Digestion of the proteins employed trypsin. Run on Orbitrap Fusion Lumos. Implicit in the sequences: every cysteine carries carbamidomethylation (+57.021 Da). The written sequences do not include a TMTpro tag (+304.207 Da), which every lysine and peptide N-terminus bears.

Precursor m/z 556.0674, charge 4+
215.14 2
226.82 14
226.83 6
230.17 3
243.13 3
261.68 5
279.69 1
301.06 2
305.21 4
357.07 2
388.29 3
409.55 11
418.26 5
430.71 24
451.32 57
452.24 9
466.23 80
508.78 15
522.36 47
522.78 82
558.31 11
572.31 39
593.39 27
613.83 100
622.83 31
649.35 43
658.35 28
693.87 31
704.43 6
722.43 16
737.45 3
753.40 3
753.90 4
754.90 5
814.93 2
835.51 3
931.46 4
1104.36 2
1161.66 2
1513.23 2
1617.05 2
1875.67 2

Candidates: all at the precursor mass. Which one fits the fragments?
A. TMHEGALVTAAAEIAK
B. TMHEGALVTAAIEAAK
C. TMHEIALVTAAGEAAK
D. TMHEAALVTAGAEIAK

TMHEGALVTAAIEAAK, listed as B. b and y ion matches: 13 for A, 16 for B, 6 for C and 6 for D.

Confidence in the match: 0.99
Peak labels:
ion	m/z
y1 +K	451.32
y2 +A	522.36
y2²⁺	261.68
y3 +A	593.39
y4 +E	722.43
y5 +I	835.51
y5²⁺	418.26
b5²⁺	430.71
b6 +A	931.46
b6²⁺	466.23
b7²⁺ +L	522.78
b8²⁺ +V	572.31
b9²⁺ +T	622.83
b10²⁺ +A	658.35
b11²⁺ +A	693.87
b13²⁺ +IE	814.93
y4-H2O	704.43
b9-H2O²⁺	613.83
b10-H2O²⁺	649.35
int IE-CO	215.14
int IE	243.13
cleaved tag	305.21